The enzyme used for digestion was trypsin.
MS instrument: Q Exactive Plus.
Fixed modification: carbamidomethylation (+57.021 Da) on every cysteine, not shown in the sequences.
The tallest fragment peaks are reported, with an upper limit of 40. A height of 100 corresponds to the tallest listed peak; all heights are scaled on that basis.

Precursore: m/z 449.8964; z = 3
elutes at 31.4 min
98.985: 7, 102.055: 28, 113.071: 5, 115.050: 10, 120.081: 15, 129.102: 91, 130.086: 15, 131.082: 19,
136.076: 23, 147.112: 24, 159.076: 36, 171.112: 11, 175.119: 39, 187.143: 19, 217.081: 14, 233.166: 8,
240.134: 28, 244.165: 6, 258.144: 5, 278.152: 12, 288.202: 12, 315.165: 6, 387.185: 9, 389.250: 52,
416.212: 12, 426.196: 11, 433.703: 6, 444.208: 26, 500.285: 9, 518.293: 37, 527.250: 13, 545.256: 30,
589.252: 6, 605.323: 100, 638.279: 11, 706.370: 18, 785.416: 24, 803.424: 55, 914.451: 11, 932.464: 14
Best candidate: TGEKEPTSETLR (prob. 99%)
Modified residues: none | Chemical formula: C55H94N16O23 | Theoretical neutral mass: 1346.6678 Da | Mass error: -0.3 ppm | Explained intensity: 68% | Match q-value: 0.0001 | Measured neutral mass: 1346.667 Da | Order taken from the database: T1-G2, E3-K4
What each peak is:
imm(E): 102.055
a2: 131.082
b2: 159.076
y1: 175.119
SE internal: 217.081
EK-H2O internal: 240.134
EK internal: 258.144
y2: 288.202
GEK internal: 315.165
EKE internal: 387.185
y3: 389.250
b4: 416.212
GEKE internal: 444.208
y4-H2O: 500.285
y4: 518.293
b5-H2O: 527.250
b5: 545.256
y5: 605.323
y6: 706.370
y7-H2O: 785.416
y7: 803.424
y8-H2O: 914.451
y8: 932.464